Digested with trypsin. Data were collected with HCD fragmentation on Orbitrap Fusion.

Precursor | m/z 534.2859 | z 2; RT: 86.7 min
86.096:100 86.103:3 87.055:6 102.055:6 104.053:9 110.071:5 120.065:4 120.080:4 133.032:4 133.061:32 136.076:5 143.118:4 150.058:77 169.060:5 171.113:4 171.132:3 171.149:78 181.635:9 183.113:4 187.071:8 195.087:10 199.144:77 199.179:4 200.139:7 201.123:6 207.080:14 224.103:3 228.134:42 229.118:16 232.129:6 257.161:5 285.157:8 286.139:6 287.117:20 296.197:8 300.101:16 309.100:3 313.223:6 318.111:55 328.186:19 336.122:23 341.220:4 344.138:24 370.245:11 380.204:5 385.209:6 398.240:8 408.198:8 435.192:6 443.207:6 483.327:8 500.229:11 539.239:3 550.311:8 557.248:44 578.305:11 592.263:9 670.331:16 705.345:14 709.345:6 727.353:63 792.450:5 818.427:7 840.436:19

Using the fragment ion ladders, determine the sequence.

The precursor ion at m/z 534.2859 carries charge 2+, so its neutral mass is 1066.557 Da.

y ladder (C-terminus first), start = water + proton (19.018):
y1 150.058: +131.040 = M
y2 287.117: +137.059 = H
y3 344.138: +57.021 = G
y4 443.207: +99.069 = V
y5 500.229: +57.022 = G
y6 557.248: +57.019 = G
y7 670.331: +113.083 = L/I
y8 727.353: +57.022 = G
y9 840.436: +113.083 = L/I
Interval from the last y ion to the full peptide (MH+): 227.13 = a gap that could be A + R, or L/I + N, or Q + V

b series, reading in from the N-terminus, initial value a proton (1.007):
b? 228.134: +227.127 = a gap that could be A + R, or L/I + N, or Q + V
b? 341.220: +113.086 = L/I
b? 398.240: +57.020 = G

Together the steps give [227.127 Da]LGLGGVGHM, with each open stretch written as its mass. Each L may be isoleucine.

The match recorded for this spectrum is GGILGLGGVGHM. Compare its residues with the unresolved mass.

227.127: GGI, 227.127 by calculation
The whole peptide comes to 1066.559 Da, against 1066.557 measured.

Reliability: high, 99%
Peak identities: 86.096 -> immonium L/I, 87.055 -> a2, 104.053 -> immonium M, 110.071 -> immonium H, 143.118 -> int GI-CO, 150.058 -> y1, 171.113 -> int GI, 195.087 -> int GH, 200.139 -> a3, 228.134 -> b3, 285.157 -> int GLGG, 287.117 -> y2, 313.223 -> a4, 341.220 -> b4, 344.138 -> y3, 370.245 -> a5, 398.240 -> b5, 443.207 -> y4, 500.229 -> y5, 557.248 -> y6, 670.331 -> y7, 727.353 -> y8, 840.436 -> y9